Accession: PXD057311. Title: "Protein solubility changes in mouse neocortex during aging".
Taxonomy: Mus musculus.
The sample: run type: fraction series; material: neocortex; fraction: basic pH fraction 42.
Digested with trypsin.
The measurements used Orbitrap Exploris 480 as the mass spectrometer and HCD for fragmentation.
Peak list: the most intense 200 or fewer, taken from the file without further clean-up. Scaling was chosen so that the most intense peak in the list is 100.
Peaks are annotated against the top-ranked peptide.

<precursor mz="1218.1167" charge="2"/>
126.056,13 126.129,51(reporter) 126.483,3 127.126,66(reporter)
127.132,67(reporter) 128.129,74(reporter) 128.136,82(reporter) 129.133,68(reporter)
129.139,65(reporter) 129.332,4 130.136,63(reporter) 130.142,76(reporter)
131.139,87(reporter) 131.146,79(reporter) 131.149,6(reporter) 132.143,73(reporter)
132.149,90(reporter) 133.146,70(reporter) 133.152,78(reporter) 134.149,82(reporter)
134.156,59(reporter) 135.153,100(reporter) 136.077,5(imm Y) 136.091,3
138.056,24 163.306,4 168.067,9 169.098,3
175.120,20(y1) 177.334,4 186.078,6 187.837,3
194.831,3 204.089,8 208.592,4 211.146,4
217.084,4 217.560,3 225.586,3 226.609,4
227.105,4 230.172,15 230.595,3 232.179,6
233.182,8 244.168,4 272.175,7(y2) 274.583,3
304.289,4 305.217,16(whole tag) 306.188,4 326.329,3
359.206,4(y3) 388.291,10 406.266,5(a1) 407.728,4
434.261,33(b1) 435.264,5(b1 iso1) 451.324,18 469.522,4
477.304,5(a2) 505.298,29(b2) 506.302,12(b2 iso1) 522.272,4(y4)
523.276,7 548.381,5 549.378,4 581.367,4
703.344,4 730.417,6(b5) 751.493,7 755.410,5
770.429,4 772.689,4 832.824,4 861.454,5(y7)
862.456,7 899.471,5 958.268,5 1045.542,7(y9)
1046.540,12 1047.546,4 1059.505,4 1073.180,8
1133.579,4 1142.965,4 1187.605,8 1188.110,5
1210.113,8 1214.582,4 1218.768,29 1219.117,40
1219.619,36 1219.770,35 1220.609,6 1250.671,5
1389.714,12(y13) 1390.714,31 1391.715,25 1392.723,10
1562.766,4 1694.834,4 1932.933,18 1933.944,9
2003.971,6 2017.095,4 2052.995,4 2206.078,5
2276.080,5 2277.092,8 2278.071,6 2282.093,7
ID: (tmtpro)-EAPAGGSGDGLSSPSPLEYSPR
Certainty: fairly high, 90%
Mods: a TMTpro tag on the N-terminus | Chemical formula: C98[13C]7H164N26[15N]2O38 | Monoisotopic mass: 2434.1937 Da | Error: +10.3 ppm | Explained intensity: 71% | Cleavages seen: 10 of 21 | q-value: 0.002 | Precursor neutral mass: 2434.219 Da | Order not fixed by the main ion series: P3-G5, G6-D9, G10-S13, P14-S15, P16-E18